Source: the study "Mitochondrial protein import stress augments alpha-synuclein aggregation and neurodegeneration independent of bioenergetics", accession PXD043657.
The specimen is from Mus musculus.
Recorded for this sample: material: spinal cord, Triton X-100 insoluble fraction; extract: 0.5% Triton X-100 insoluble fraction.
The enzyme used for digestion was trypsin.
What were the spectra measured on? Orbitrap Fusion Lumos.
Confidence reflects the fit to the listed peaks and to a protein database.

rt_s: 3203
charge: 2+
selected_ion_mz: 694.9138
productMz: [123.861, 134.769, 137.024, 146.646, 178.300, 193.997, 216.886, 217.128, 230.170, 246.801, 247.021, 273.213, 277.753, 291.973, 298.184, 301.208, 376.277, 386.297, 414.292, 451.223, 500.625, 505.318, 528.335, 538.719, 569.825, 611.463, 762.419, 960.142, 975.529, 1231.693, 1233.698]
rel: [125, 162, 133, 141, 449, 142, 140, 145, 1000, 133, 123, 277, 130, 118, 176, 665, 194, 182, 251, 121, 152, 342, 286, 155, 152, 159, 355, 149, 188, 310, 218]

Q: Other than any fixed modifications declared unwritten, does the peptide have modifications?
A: Yes, it bears a TMT 6/10/11-plex tag on the N-terminus and a TMT 6/10/11-plex tag on K8.

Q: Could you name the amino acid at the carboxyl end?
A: Lysine, i.e. K.

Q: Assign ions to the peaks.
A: y1 +K(tmt) 376.28, y2 +E 505.32, y4 +QE 762.42, y6 +NV 975.53, b1 +(tmt)-A 301.21, b2 +I 414.29, b3 +N 528.34, a1 273.21, a2 386.30, whole tag 230.17

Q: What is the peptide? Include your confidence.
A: (tmt)-AINVQEEK(tmt)
Chance of being right: 0.99

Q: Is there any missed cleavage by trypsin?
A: Count: 0.

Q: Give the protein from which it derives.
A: Spectrin alpha chain, non-erythrocytic 1 (Sptan1, P16546), residues 1493 to 1500.